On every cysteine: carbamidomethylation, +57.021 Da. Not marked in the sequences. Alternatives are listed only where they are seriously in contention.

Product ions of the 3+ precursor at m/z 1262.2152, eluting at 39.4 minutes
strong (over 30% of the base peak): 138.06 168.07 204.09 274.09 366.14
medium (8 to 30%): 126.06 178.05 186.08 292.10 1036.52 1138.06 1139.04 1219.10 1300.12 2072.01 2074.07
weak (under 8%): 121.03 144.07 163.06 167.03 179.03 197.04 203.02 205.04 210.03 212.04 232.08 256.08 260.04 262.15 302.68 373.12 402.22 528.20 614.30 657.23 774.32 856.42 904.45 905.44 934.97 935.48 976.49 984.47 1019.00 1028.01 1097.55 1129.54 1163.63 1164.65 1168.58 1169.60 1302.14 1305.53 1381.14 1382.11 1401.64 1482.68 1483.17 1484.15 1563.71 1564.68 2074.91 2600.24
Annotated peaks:
138.06: oxonium HexNAc fragment
144.07: oxonium HexNAc fragment
168.07: oxonium HexNAc-2H2O
186.08: oxonium HexNAc-H2O
204.09: oxonium HexNAc
262.15: y2
274.09: oxonium NeuAc-H2O
292.10: oxonium NeuAc
366.14: oxonium HexHexNAc
373.12: internal CPD
402.22: b3
528.20: oxonium Hex2HexNAc
614.30: b5
657.23: oxonium HexHexNAcNeuAc
774.32: b6
934.97: Y0^2
984.47: b8
1036.52: Y1^2
1097.55: b9
1138.06: Y2^2
1168.58: b10
1219.10: Y3^2
1300.12: Y4^2
1381.14: Y5^2
2072.01: Y1
Peptide call: KLCPDCPLLAPLN[Glycan:HexNAc4Hex5NeuAc1]DSR via the M+2 peak (0.90)
Modifications: an N-glycan of composition HexNAc4Hex5NeuAc1 on N13 | Formula: C152H252N28O78S2 | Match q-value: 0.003 | From protein: Alpha-2-HS-glycoprotein (AHSG, P12763) | Taxon: Bos taurus

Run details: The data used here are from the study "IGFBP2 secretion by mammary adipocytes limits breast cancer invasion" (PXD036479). Sampled organism(s): Homo sapiens. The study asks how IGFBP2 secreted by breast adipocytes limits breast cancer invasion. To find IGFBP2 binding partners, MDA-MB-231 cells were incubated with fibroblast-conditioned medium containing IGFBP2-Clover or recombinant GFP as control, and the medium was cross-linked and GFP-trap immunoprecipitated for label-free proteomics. The sample: material: conditioned medium; extract: GFP-trap immunoprecipitation after DTBP cross-linking. Digestion: trypsin. MS2 spectra: HCD, acquired on Q Exactive HF.